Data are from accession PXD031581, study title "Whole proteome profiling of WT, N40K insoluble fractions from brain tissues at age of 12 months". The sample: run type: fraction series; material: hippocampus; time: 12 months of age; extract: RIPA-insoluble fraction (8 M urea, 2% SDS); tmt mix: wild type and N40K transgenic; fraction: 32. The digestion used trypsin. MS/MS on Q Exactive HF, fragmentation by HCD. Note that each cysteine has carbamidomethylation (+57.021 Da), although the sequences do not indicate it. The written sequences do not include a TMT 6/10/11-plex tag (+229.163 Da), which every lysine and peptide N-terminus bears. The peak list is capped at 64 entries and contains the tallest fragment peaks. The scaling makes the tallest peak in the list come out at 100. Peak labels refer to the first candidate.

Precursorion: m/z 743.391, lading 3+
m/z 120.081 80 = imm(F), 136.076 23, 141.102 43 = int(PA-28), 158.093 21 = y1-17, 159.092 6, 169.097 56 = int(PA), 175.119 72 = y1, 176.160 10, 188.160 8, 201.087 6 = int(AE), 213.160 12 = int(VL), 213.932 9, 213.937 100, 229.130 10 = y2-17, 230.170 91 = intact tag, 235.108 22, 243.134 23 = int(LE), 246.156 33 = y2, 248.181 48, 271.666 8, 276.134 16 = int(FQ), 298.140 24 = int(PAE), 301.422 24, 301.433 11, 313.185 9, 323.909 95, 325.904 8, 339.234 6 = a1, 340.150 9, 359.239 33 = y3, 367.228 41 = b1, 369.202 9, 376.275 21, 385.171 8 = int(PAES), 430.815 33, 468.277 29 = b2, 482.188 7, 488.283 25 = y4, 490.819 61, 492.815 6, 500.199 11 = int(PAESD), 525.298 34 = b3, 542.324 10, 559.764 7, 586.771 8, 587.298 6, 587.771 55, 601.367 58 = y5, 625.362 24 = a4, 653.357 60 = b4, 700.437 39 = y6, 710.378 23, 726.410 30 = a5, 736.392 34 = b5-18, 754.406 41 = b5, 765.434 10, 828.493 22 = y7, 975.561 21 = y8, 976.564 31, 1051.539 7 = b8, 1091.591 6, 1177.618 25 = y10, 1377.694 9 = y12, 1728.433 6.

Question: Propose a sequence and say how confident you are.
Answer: HTGQTPAESDFQVLEIAR
Confidence in the match: 99%

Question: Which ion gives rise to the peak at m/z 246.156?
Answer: You are looking at y2 at m/z 246.156, which corresponds to the last 2 residues (AR), charge 1+.

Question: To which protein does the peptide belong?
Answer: FERM, ARHGEF and pleckstrin domain-containing protein 2 (Farp2, Q91VS8), residues 207 to 224.

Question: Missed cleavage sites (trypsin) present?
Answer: Missed sites: 0.

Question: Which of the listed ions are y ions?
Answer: y1, y2, y3, y4, y5, y6, y7, y8, y10 and y12.